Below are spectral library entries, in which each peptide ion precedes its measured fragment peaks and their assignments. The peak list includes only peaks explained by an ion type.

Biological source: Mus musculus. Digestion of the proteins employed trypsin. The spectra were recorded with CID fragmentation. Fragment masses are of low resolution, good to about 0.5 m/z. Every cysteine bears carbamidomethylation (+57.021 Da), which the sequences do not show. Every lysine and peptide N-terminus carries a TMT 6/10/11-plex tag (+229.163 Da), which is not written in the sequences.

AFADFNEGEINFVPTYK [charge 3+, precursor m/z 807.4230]
369.40 / 7 y4++
376.31 / 4 y1
418.91 / 2 y5++
539.31 / 3 y2
662.68 / 3 b10++
719.46 / 9 b11++ or y4-H2O
737.38 / 67 y4
738.35 / 11 y4 isotope
792.95 / 73 b12++
836.42 / 10 y5
837.60 / 1 y5 isotope
842.54 / 100 b13++
1014.07 / 7 b16-H2O++
1683.65 / 3 b13
1684.64 / 2 b13 isotope
Confidence: very strong

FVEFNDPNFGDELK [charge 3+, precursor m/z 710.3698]
376.16 / 100 y1
489.20 / 33 y2
575.08 / 50 y8++
605.22 / 8 b3
618.16 / 12 y3
632.30 / 15 y9++
670.42 / 92 b9++
689.15 / 13 y10++
698.81 / 38 b10++
704.51 / 15 prec-H2O+++
733.14 / 20 y4
762.81 / 9 y11++
821.10 / 69 b12++
877.62 / 83 b13++
981.27 / 22 b6
982.31 / 16 b6 isotope
Confidence: very strong

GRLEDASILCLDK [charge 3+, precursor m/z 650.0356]
343.28 / 6 b4++
376.29 / 75 y1
377.24 / 8 y1 isotope
382.77 / 8 y4++
400.78 / 79 b5++
470.91 / 7 b7-H2O++
479.83 / 20 b7++
491.30 / 61 y2
527.36 / 12 b8-H2O++
536.34 / 51 b8++
592.81 / 100 b9++
604.26 / 52 y3
644.03 / 38 prec-H2O+++
672.90 / 56 b10++
729.30 / 41 b11++
764.24 / 62 y4
765.36 / 8 y4 isotope
786.91 / 87 b12++
877.47 / 28 y5
1071.50 / 19 b8
1148.68 / 30 y8
Confidence: very strong

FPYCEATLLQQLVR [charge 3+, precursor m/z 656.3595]
274.20 / 21 y2
387.29 / 5 y3
515.27 / 7 y4
516.23 / 2 y4 isotope
540.91 / 9 b7-H2O++
549.85 / 11 b7++
586.32 / 3 y10++
597.46 / 62 b8-H2O++
606.15 / 8 b8++
626.36 / 3 y5-NH3
643.23 / 12 y5
644.26 / 6 y5 isotope
650.50 / 22 prec-H2O+++
663.04 / 11 b9++
756.37 / 14 y6
757.36 / 5 y6 isotope
791.16 / 16 b11++
847.69 / 100 b12++
869.42 / 2 y7
870.34 / 1 y7 isotope
897.25 / 70 b13++
Confidence: very strong

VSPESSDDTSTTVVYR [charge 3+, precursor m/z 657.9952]
338.20 / 36 y2
437.21 / 50 y3
438.11 / 4 y3 isotope
463.61 / 8 y8++
536.29 / 27 y4
565.33 / 12 b9-H2O++
574.36 / 56 b9++
608.87 / 39 b10-H2O++
622.34 / 11 y11++
642.25 / 13 b4
643.22 / 6 b4 isotope
709.92 / 46 b12-H2O++
718.76 / 11 b12++
738.32 / 20 y6
739.39 / 4 y6 isotope
759.29 / 84 b13-H2O++
768.26 / 23 b13++
808.85 / 9 b14-H2O++
817.93 / 100 b14++
825.50 / 24 y7
899.46 / 31 b15++
926.43 / 6 y8
Confidence: very strong

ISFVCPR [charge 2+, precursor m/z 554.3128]
175.04 / 7 y1
315.20 / 20 a1
343.24 / 34 b1
415.07 / 13 y3-NH3
430.21 / 10 b2
514.14 / 11 y4-NH3
531.08 / 16 y4
545.15 / 49 prec-H2O++
577.23 / 20 b3
676.28 / 45 b4
678.12 / 14 y5
765.19 / 100 y6
766.34 / 8 y6 isotope
836.31 / 62 b5
837.29 / 9 b5 isotope
933.33 / 10 b6
Confidence: very strong